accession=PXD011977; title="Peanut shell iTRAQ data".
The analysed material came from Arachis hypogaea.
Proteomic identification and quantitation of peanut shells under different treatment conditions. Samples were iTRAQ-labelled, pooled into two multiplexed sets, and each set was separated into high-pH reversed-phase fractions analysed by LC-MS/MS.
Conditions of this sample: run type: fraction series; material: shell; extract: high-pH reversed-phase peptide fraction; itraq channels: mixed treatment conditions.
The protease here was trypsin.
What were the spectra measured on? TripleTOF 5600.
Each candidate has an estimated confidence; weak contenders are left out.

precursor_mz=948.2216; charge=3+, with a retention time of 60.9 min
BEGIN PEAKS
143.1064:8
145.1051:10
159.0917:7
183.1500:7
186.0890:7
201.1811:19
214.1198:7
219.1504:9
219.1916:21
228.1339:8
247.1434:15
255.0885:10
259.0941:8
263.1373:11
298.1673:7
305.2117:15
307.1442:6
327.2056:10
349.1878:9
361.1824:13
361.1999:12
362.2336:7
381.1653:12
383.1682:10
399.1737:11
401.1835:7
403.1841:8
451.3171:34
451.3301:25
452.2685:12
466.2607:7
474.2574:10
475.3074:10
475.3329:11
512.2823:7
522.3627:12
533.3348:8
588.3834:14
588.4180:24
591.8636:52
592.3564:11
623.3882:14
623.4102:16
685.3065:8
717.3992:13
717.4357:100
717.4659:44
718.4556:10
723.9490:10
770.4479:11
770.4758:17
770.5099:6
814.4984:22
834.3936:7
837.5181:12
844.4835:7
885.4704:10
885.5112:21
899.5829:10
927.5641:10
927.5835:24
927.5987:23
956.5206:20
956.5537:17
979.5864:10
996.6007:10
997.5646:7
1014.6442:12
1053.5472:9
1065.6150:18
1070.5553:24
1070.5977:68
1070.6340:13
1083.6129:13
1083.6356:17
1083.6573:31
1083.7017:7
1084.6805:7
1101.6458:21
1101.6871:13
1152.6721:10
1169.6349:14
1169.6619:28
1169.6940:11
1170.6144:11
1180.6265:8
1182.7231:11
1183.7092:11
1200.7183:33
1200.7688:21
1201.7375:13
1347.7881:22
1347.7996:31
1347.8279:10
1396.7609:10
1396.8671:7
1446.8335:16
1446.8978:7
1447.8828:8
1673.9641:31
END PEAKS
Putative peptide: [+304.2054]-GLIEPISSVFVNLVNADFTAK[+304.2054], 0.99
Molecular formula: C117[13C]14H212N30[15N]2O37 | Theoretical neutral mass: 2841.6102 Da | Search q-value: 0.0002 | Residues whose order the peaks leave open: L2-E4, N12-L13
Interpreted peaks: 305.2117 whole tag, 327.2056 VNL internal, 362.2336 b1, 451.3171 y1, 522.3627 y2, 623.4102 y3, 717.4357 b4, 770.4758 y4, 814.4984 b5, 885.5112 y5, 899.5829 a6, 927.5835 b6, 956.5206 y6, 996.6007 b7-H2O, 1053.5472 y7-NH3, 1070.5977 y7, 1083.6356 b8-H2O, 1101.6458 b8, 1169.6349 y8, 1182.7231 b9-H2O, 1200.7183 b9, 1347.7881 b10, 1396.7609 y10, 1446.8335 b11, 1673.9641 b13